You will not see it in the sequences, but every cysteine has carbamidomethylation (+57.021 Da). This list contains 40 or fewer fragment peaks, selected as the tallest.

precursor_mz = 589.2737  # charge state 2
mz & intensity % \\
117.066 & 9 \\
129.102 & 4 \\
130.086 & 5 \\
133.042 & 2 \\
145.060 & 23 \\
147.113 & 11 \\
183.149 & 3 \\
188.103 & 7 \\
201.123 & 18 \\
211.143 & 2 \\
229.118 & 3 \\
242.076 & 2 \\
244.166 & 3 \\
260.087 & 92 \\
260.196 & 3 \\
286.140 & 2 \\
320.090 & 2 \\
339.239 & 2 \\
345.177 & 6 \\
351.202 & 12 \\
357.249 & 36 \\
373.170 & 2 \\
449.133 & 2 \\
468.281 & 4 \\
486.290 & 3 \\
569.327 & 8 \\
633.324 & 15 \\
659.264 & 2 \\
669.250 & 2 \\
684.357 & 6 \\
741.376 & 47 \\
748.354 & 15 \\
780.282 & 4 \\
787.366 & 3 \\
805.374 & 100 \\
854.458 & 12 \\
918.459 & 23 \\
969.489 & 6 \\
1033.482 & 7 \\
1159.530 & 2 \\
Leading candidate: SGDLGDM[Oxidation]EPLK
Estimated confidence: firm
Modifications: oxidation on M7; Elemental formula: C48H80N12O20S; Calculated monoisotopic mass: 1176.5333 Da; Precursor mass error: -0.3 ppm; Intensity explained: 94%; Bond coverage: 9 of 10; Order not shown by the fragments: S1-G2
Identified fragments: 117.066 = a2 | 129.102 = y1-H2O | 130.086 = y1-NH3 | 145.060 = b2 | 147.113 = y1 | 183.149 = int. PL-CO | 201.123 = int. DL-CO | 211.143 = int. PL | 229.118 = int. DL | 242.076 = b3-H2O | 260.087 = b3 | 260.196 = y2 | 286.140 = int. GDL | 320.090 = int. GDM[Oxidation] | 339.239 = y3-H2O | 345.177 = a4 | 357.249 = y3 | 373.170 = b4 | 449.133 = int. GDM[Oxidation]E | 468.281 = y4-H2O | 486.290 = y4 | 569.327 = y5-CH4SO | 633.324 = y5 | 684.357 = y6-CH4SO | 741.376 = y7-CH4SO | 748.354 = y6 | 787.366 = y7-H2O | 805.374 = y7 | 854.458 = y8-CH4SO | 918.459 = y8 | 969.489 = y9-CH4SO | 1033.482 = y9

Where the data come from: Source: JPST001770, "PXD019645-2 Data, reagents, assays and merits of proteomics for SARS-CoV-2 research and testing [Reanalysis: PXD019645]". Enzymatic digestion was performed using trypsin. Instrument for these spectra: Orbitrap Fusion Lumos.